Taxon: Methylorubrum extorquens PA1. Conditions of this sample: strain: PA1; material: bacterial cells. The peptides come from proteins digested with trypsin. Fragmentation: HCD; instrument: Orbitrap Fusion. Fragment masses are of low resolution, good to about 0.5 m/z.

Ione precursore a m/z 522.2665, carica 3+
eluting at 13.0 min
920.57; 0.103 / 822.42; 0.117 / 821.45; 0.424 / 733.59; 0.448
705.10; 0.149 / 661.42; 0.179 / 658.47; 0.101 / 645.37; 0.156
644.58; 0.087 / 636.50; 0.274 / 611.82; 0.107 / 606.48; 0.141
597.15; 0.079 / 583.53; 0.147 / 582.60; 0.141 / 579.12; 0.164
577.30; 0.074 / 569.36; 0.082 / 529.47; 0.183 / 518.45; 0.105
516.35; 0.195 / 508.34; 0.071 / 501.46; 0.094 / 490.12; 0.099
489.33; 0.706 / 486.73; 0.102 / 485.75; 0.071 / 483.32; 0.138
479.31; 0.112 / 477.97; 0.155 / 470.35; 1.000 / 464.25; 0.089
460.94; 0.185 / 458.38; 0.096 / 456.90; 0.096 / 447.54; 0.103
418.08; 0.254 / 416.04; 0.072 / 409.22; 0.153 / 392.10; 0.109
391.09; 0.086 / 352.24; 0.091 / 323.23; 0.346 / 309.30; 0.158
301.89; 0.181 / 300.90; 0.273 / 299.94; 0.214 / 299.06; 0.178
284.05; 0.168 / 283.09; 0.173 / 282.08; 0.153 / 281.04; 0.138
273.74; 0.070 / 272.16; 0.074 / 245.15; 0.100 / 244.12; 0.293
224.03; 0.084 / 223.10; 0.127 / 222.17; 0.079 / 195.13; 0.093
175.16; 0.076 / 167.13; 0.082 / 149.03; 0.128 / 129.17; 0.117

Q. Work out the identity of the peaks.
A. 244.12: y2, 658.47: y5, 821.45: y6, 920.57: y7, 460.94: y7²⁺, 579.12: y9²⁺, 636.50: y10²⁺, 705.10: y11²⁺, 470.35: y11³⁺, 733.59: y12²⁺, 489.33: y12³⁺, 409.22: b4, 508.34: b5, 645.37: b6, 323.23: b6²⁺, 597.15: b10²⁺, 661.42: b11²⁺, 129.17: a2 or y1-H2O, 529.47: y8²⁺ or y4, 516.35: parent-H2O³⁺, 822.42: y6 M+1

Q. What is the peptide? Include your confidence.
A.
* VGHDVHVYEREPK (prob. 0.99)

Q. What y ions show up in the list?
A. y2, y5, y6, y7, y9, y10, y11 and y12.